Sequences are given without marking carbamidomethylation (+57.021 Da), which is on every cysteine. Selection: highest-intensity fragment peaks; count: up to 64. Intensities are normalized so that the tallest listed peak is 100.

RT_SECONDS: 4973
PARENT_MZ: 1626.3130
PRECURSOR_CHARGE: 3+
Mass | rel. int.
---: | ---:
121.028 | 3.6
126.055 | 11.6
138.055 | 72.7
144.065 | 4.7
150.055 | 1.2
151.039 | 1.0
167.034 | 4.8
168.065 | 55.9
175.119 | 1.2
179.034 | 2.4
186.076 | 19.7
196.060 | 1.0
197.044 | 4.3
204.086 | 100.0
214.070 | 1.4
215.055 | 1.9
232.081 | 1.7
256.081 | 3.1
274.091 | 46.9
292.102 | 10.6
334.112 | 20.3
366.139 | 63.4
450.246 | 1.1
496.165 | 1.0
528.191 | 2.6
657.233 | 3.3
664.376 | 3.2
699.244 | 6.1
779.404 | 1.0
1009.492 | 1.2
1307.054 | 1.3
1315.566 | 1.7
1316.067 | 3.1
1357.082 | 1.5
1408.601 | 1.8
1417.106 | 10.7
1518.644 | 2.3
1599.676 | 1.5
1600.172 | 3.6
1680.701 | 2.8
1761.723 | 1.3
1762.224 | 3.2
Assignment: TYQASYFYCDAN(+2245.80)HTEDTIQFR selected as M+1 (90%)
PTMs: an N-glycan of composition HexNAc5Hex4NeuAc2 on N12; Bond coverage: 5 of 20; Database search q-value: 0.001; Protein match: Lipocalin/cytosolic fatty-acid binding domain-containing protein (LOC100050100, A0A9L0RPN5); Location: 61-81; Observed mass: 4875.917 Da (M+1 peak); Stretches of unproven order: T1-H13, T14-E15, T17-I18, Q19-F20
What each peak is: oxonium HexNAc fragment 138.055; oxonium HexNAc fragment 144.065; oxonium HexNAc-2H2O 168.065; y(1) 175.119; oxonium HexNAc-H2O 186.076; oxonium HexNAc 204.086; oxonium NeuAc-H2O 274.091; oxonium NeuAc 292.102; oxonium HexHexNAc 366.139; y(3) 450.246; oxonium Hex2HexNAc 528.191; oxonium HexHexNAcNeuAc 657.233; y(5) 664.376; y(6) 779.404; y(8) 1009.492; Y0^2 1315.566; Y0^2 isotope 1316.067; Y1^2 1417.106; Y2^2 1518.644; Y3^2 1599.676; Y3^2 isotope 1600.172; Y4^2 1680.701; Y5^2 1761.723; Y5^2 isotope 1762.224

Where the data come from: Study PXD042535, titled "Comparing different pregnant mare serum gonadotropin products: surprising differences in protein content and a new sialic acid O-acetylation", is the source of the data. This one is from Equus caballus. The study compares the protein composition and the site-specific N-glycosylation of four commercial pregnant mare serum gonadotropin (equine chorionic gonadotropin) products by proteomics. Each product is one run, analysed for protein identification and glycopeptides. Sample details: material: pregnant mare serum gonadotropin product; product: company D. Peptides were produced with trypsin as the protease. Instrument of acquisition: Q Exactive.